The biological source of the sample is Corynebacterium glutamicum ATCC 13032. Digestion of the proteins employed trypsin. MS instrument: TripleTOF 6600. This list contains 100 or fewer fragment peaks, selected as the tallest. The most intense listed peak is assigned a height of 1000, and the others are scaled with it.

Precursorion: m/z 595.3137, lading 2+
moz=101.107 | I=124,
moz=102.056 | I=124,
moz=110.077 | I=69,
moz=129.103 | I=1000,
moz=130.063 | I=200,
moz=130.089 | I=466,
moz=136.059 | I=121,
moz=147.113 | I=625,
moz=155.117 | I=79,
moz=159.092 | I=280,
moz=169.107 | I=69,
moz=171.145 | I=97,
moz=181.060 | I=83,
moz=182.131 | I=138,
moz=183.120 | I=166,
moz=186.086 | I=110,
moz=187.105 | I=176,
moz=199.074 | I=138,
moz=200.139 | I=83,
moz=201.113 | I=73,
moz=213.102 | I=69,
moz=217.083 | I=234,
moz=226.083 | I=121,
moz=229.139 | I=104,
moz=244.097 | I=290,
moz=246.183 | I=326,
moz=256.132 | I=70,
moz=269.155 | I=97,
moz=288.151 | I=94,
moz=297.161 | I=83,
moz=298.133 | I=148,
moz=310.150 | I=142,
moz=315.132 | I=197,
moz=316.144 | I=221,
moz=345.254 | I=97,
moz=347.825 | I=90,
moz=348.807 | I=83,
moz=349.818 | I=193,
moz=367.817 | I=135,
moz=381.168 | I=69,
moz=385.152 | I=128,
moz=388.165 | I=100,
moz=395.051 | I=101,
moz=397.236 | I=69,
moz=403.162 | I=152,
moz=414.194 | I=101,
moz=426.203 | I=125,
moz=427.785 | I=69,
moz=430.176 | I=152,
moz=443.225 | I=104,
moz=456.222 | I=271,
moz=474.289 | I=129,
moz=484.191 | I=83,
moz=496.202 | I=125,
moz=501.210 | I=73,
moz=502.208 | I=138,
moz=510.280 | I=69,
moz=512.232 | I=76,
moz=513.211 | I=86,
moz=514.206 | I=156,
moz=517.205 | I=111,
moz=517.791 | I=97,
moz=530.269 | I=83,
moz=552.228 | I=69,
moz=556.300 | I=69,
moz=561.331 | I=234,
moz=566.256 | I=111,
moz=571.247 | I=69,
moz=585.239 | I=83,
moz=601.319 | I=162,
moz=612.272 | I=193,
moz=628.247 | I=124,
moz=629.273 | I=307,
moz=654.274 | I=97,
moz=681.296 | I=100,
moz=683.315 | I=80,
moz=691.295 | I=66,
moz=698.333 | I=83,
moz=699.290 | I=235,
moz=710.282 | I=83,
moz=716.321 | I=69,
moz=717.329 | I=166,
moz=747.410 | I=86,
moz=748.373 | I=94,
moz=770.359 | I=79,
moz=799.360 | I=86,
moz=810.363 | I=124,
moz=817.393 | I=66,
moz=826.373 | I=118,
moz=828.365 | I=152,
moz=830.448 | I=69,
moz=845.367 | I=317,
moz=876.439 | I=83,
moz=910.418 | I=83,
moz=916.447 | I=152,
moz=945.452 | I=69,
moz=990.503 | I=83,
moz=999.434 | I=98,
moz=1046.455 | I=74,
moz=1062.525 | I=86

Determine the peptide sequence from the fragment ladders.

A precursor at m/z 595.3137 with charge 2+ means a neutral mass of 1188.613 Da.

The y series is read from the C-terminus and starts from water plus a proton (19.018):
y1 147.113: +128.095 = K
y2 246.183: +99.070 = V
y3 345.254: +99.071 = V
y4 474.289: +129.035 = E
y5 561.331: +87.042 = S
y6 747.410: +186.079 = W
y7 876.439: +129.029 = E
Taking the last y ion from MH+ leaves 313.18 = a gap of unknown composition

b ladder from the N-terminus, baseline proton = 1.007:
b2 200.139: +199.132 = a gap that could be A + K
b4 443.225: +243.086 = a gap that could be D + Q, or E + N, or G + W
b ion 845.367: +402.142 = a gap of unknown composition
How far from the last b ion to MH+ minus water? 326.24 = a gap of unknown composition

Between the cleavages of b 200.139 and y 876.439, by the precursor mass: 114.05 = N

Sequence with mass gaps: (199.132 Da)NEWSEVVK.

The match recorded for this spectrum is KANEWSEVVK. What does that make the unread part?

199.132 Da is KA, whose residues add up to 199.132.
Peptide mass: 1188.614 Da (calculated).

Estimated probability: 0.99
Interpreted peaks:
101.107  a1
102.056  imm E
129.103  y1-H2O
130.089  y1-NH3
147.113  y1
159.092  imm W
182.131  b2-H2O
200.139  b2
246.183  y2
297.161  b3-NH3
315.132  internal-ANE
345.254  y3
385.152  internal-EWS-H2O
403.162  internal-EWS
414.194  b7-H2O²⁺
426.203  b4-NH3
430.176  internal-NEW
443.225  b4
474.289  y4
501.210  internal-ANEW
517.205  internal-NEWS
561.331  y5
612.272  b5-NH3
698.333  b6-H2O
747.410  y6
828.365  b7-NH3
845.367  b7
876.439  y7
990.503  y8